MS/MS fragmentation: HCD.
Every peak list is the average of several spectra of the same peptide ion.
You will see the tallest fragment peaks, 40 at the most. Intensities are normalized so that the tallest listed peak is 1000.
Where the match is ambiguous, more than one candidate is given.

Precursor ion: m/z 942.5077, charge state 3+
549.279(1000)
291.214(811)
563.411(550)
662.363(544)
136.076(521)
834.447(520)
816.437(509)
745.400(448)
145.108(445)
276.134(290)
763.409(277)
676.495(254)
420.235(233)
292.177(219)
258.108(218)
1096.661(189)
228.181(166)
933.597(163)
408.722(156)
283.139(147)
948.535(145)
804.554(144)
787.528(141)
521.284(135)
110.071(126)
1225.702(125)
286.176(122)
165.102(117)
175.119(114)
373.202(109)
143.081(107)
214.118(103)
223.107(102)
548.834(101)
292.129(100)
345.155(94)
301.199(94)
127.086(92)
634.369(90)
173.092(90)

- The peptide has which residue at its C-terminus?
  Lysine, symbol K.

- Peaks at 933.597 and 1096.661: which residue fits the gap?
  Spacing 163.064 -> tyrosine (Y), residue mass 163.063.

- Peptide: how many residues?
  Residue count: 19.

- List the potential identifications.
  (+144.10)-FQEITALFQSYQEYEQLK(+144.10)K(+144.10)
Match confidence: 0.99
Runners-up: none in contention

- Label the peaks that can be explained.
  136.076 is Imm-Y, 145.108 is tag ion, 173.092 is internal TA, 258.108 is internal QE, 276.134 is internal FQ, 286.176 is internal ITA, 291.214 is y1, 292.129 is internal YQ, 292.177 is b1, 420.235 is b2, 521.284 is a3, 548.834 is y6 2+, 549.279 is b3, 563.411 is y2, 634.369 is a4, 662.363 is b4, 676.495 is y3, 745.400 is b5-H2O, 763.409 is b5, 787.528 is y4-NH3, 804.554 is y4, 816.437 is b6-H2O, 834.447 is b6, 933.597 is y5, 1096.661 is y6, 1225.702 is y7